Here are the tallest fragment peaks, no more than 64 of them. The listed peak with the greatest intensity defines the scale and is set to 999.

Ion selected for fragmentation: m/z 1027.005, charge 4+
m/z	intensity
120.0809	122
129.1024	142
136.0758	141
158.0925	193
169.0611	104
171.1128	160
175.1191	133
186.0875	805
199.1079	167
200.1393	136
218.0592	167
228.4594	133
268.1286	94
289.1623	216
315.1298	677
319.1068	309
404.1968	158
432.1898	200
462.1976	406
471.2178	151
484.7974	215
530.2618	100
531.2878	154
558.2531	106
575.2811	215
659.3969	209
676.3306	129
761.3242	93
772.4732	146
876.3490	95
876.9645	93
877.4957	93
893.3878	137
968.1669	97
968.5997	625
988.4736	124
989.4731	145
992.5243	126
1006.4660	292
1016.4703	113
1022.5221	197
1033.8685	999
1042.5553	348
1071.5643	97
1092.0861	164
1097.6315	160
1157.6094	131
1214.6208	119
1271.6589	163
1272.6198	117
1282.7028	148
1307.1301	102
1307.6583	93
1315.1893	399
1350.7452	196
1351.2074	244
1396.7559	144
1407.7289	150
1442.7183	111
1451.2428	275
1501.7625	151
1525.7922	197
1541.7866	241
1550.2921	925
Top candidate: NAEFLTCNIPTSNASNNMVTTEKVENGQEPVIKLENR (confidence 99%)
Modified residues: none; Formula: C172H282N50O62S2; Intensity explained: 83%; Bonds covered: 25 of 36; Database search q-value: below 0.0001; Protein's organism: Homo sapiens; Measured neutral mass: 4103.991 Da; Residues whose order the peaks leave open: N1-A2, C7-N8, N13-A14, T20-V24, G27-Q28, P30-V31, I32-K33, L34-E35
Identified fragments: 175.12 [y1]; 289.16 [y2]; 531.29 [y4]; 772.47 [y6]; 968.60 [y8]; 484.80 [y8 2+]; 1097.63 [y9]; 1282.70 [y11]; 1396.76 [y12]; 1525.79 [y13]; 1042.56 [y18 2+]; 1092.09 [y19 2+]; 1157.61 [y20 2+]; 1214.62 [y21 2+]; 1271.66 [y22 2+]; 1315.19 [y23 2+]; 1407.73 [y25 2+]; 1451.24 [y26 2+]; 1501.76 [y27 2+]; 1550.29 [y28 2+]; 1033.87 [y28 3+]; 1071.56 [y29 3+]; 186.09 [b2]; 315.13 [b3]; 462.20 [b4]; 575.28 [b5]; 676.33 [b6]; 893.39 [b8]; 1006.47 [b9]; 1442.72 [y26-NH3 2+]; 1541.79 [y28-NH3 2+]; 169.06 [b2-NH3]; 558.25 [b5-NH3]; 761.32 [b7-H2O]; 876.35 [b8-NH3]; 988.47 [b9-H2O]; 158.09 [a2]; 1022.52 [precursor-H2O 4+]; 171.11 [int PT-CO]; 199.11 [int PT]; 218.06 [int CN]; 319.11 [int TCN]; 432.19 [int LTCN]; 471.22 [int PTSNA]; 120.08 [F immonium]; 989.47 [b9-H2O iso1]

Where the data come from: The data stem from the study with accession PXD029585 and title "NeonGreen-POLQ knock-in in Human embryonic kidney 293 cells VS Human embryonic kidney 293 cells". This sample is of Homo sapiens origin. Recorded for this sample: strain: HEK-293T; material: nuclear extract; extract: mNeonGreen-Trap immunoprecipitation. Digestion enzyme: trypsin. MS instrument: Orbitrap Exploris 480 | fragmentation: HCD.